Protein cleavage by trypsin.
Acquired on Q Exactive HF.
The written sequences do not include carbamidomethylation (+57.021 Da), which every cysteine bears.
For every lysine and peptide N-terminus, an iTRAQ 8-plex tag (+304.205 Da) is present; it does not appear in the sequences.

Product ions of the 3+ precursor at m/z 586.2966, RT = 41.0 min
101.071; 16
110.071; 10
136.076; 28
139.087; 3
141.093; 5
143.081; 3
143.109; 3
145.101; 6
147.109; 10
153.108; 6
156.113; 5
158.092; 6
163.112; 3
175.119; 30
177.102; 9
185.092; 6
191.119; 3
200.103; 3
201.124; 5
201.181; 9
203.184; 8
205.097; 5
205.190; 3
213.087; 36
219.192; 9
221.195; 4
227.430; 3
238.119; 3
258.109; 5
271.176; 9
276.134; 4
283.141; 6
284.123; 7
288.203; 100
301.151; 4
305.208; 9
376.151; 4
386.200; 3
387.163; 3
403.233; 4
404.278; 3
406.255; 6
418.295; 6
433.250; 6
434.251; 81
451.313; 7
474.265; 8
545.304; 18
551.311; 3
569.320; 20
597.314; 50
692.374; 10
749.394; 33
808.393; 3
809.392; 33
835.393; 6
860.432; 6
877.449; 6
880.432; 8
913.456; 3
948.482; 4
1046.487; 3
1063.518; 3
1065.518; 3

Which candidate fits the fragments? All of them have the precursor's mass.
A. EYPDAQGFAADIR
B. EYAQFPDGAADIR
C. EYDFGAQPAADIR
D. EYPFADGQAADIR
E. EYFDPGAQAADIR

A, namely EYPDAQGFAADIR. The b and y ions that match come to 15 for A, 7 for B, 7 for C, 8 for D and 7 for E.

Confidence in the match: firm
Labelled peaks: 101.071 immonium Q, 136.076 immonium Y, 143.081 internal AA, 158.092 y1-17, 175.119 y1, 177.102 internal GF-28, 185.092 internal PD-28, 200.103 internal AQ, 205.097 internal GF, 213.087 internal PD, 258.109 internal AAD, 271.176 y2-17, 276.134 internal GFA, 284.123 internal PDA, 288.203 y2, 376.151 internal YPD, 386.200 y3-17, 403.233 y3, 406.255 a1, 434.251 b1, 474.265 y4, 545.304 y5, 569.320 a2, 597.314 b2, 692.374 y6, 749.394 y7, 809.392 b4, 860.432 y8-17, 877.449 y8, 880.432 b5, 948.482 y9, 1046.487 y10-17, 1063.518 y10, 1065.518 b7